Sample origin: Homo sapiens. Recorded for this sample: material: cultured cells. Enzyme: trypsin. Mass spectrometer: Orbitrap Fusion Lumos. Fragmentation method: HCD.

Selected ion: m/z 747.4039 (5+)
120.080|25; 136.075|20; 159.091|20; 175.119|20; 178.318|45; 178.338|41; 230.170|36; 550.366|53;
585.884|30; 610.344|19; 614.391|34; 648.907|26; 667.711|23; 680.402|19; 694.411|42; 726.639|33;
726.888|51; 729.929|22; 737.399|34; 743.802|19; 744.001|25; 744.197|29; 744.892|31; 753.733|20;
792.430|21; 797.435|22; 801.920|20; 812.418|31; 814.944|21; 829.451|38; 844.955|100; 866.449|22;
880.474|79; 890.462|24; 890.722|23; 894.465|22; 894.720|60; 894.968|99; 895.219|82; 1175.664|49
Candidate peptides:
1) (+229.16)-K(+229.16)LVNSVAGC(+57.02)ADDALAGLVAC(+57.02)NPNLQLLQGHR | 90%
Molecular formula: C154[13C]8H272N46[15N]2O48S2
Precursor mass error: -3.7 ppm
Protein match: Triokinase/FMN cyclase (TKFC, Q3LXA3)
Protein's organism: Homo sapiens
Assigned peaks:
120.080|25 "unassigned"; 136.075|20 "unassigned"; 159.091|20 "unassigned"; 175.119|20 "y1"; 178.318|45 "unassigned"; 178.338|41 "unassigned"; 230.170|36 "whole tag"; 550.366|53 "b6(2+)";
585.884|30 "b7(2+)"; 610.344|19 "y5"; 614.391|34 "b8(2+)"; 648.907|26 "unassigned"; 667.711|23 "unassigned"; 680.402|19 "unassigned"; 694.411|42 "b9(2+)"; 726.639|33 "unassigned";
726.888|51 "unassigned"; 729.929|22 "b10(2+)"; 737.399|34 "unassigned"; 743.802|19 "prec-H2O(5+)"; 744.001|25 "prec-NH3(5+)"; 744.197|29 "prec-NH3(5+) isotope"; 744.892|31 "unassigned"; 753.733|20 "unassigned";
792.430|21 "unassigned"; 797.435|22 "unassigned"; 801.920|20 "unassigned"; 812.418|31 "unassigned"; 814.944|21 "unassigned"; 829.451|38 "unassigned"; 844.955|100 "b12(2+)"; 866.449|22 "unassigned";
880.474|79 "b13(2+)"; 890.462|24 "unassigned"; 890.722|23 "unassigned"; 894.465|22 "unassigned"; 894.720|60 "unassigned"; 894.968|99 "unassigned"; 895.219|82 "unassigned"; 1175.664|49 "y10"